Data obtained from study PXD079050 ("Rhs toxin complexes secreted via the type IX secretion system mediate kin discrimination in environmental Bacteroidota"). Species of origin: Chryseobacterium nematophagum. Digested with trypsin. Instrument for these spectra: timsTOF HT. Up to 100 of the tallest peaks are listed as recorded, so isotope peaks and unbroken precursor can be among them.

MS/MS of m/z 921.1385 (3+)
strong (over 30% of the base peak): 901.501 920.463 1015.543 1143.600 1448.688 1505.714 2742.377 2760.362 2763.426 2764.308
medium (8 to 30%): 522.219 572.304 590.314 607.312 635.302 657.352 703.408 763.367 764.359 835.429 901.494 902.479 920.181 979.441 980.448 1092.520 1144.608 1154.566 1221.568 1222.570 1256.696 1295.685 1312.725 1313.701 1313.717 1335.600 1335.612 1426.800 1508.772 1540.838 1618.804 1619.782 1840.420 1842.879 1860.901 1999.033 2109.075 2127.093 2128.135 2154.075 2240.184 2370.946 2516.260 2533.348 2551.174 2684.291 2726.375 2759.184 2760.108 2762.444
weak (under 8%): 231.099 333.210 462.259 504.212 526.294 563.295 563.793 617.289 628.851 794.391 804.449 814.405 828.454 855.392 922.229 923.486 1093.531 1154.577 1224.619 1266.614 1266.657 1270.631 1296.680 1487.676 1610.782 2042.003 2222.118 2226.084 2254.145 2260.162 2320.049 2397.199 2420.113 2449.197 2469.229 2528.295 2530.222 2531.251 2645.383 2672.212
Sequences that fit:
1) TEYGAIQSELENLGIQNPTIQEVSK, very strong
Modified residues: none
Elemental formula: C119H193N31O44
Monoisotopic mass: 2760.3818 Da
Precursor mass error: +4.3 ppm
Intensity explained: 55%
Backbone bonds with an ion: 19 of 24
Protein: UDP-N-acetylenolpyruvoylglucosamine reductase (murB, A0A3M7TJ60)
Protein positions: 192-216
Organism: Chryseobacterium nematophagum
Observed mass: 2760.394 Da
Fragment ions: 901.501 -> y8; 1015.543 -> y9; 1505.714 -> b14; 1143.600 -> y10; 1448.688 -> b13; 590.314 -> y5; 1842.879 -> b17-H2O; 1618.804 -> b15; 522.219 -> b5; 1144.608 -> y10 isotope; 635.302 -> b6; 1221.568 -> b11; 2127.093 -> y19; 763.367 -> b7; 572.304 -> y10++; 2109.075 -> y19-H2O; 1540.838 -> y14; 1860.901 -> b17; 703.408 -> y6; 1256.696 -> y11; 1295.685 -> y12-H2O; 1999.033 -> y18; 979.441 -> b9; 1426.800 -> y13; 1222.570 -> b11 isotope; 607.312 -> a6; 2240.184 -> y20; 1092.520 -> b10; 1335.612 -> b12; 2154.075 -> b20-H2O; 835.429 -> y15++; 1313.701 -> y12; 657.352 -> y12++; 980.448 -> b9 isotope; 462.259 -> y4; 2528.295 -> b23; 563.793 -> y10-NH3++; 617.289 -> b6-H2O; 1093.531 -> b10 isotope; 231.099 -> b2; 804.449 -> y7; 504.212 -> b5-H2O; 333.210 -> y3; 1296.680 -> y12-H2O isotope; 563.295 -> y10-H2O++; 628.851 -> y11++; 2042.003 -> b19-NH3